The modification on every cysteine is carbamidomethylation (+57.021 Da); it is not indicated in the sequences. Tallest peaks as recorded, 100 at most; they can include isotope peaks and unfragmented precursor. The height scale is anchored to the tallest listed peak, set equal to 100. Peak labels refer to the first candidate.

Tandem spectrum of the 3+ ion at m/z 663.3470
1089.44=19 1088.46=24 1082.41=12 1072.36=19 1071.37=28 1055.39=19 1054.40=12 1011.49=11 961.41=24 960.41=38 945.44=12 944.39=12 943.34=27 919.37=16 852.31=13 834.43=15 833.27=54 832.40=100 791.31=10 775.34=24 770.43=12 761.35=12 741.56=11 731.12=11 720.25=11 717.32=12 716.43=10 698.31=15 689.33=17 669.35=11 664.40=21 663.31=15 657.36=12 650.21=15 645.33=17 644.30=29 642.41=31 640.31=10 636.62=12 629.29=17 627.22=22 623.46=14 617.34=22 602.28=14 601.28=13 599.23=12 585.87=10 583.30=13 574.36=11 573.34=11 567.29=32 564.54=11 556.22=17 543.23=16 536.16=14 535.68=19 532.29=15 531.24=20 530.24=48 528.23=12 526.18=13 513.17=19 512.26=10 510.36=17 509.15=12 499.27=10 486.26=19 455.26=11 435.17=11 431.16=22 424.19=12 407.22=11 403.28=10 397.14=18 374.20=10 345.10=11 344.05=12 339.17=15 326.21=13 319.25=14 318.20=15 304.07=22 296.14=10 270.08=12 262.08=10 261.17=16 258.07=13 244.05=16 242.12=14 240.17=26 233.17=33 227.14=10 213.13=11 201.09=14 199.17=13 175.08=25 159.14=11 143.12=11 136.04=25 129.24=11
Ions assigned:
ion	m/z
y7	832.40
y7 isotope	833.27
y4	530.24
y8	960.41
a2	233.17
y5	644.30
y8-NH3	943.34
y1	175.08
y9	1088.46
y6	775.34
y8 isotope	961.41
b6	617.34
b4	431.16
y5-NH3	627.22
y2	304.07
y4 isotope	531.24
y4-NH3	513.17
y9 isotope	1089.44
b2	261.17
b3	318.20
y10++	601.28
y8-NH3 isotope	944.39
y4-H2O	512.26
Assignment: FLGLSVGLIQQGMNPEER (confidence 0.99)
Modified residues: none
Molecular formula: C87H142N24O27S
Monoisotopic mass: 1987.0197 Da
Mass error: -0.3 ppm
Explained intensity: 37%
Cleavages seen: 13 of 17
Protein: Protein translocase subunit SecA (secA, Q10VW7)
Protein positions: 152-169
Organism: Trichodesmium erythraeum
Observed mass: 1987.019 Da
Order not shown by the fragments: F1-L2, S5-V6, G7-L8, P15-E16

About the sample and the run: Organism: Trichodesmium erythraeum IMS101. Sample conditions: strain: IMS101. Digestion was done with trypsin. Measured on Orbitrap Fusion. MS2 resolution: low (0.5 m/z tolerance).